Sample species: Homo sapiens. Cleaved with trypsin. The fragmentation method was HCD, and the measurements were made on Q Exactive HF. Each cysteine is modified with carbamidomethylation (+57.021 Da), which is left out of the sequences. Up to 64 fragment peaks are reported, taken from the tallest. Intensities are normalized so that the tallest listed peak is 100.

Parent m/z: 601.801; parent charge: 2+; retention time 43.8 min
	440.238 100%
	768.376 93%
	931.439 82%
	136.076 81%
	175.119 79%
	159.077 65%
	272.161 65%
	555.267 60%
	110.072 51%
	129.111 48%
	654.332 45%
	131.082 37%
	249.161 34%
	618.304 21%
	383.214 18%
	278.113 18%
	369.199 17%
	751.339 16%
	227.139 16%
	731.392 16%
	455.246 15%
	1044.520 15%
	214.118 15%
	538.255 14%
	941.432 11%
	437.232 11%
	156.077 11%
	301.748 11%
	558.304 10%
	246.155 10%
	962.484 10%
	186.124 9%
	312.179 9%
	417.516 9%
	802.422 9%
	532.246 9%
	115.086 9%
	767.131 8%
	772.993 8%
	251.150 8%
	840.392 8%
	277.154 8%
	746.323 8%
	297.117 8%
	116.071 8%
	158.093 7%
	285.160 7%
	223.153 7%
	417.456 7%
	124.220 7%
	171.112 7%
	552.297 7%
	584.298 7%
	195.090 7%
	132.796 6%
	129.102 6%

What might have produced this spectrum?
SALYNVDAGHR [99%]

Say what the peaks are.
110.07: immonium H
131.08: a2
136.08: immonium Y
158.09: y1-NH3
159.08: b2
175.12: y1
186.12: int(NV-CO)
214.12: int(NV)
249.16: int(LY-CO)
272.16: b3
277.15: int(LY)
278.11: int(YN)
312.18: y2
369.20: y3
440.24: y4
532.25: b5-NH3
555.27: y5
654.33: y6
768.38: y7
931.44: y8
1044.52: y9

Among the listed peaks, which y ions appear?
y1, y2, y3, y4, y5, y6, y7, y8 and y9.

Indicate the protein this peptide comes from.
Prohibitin 1 (PHB1, P35232), residues 25 to 35.

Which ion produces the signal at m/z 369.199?
m/z 369.199 = y3; the last 3 residues (GHR), charge 1+.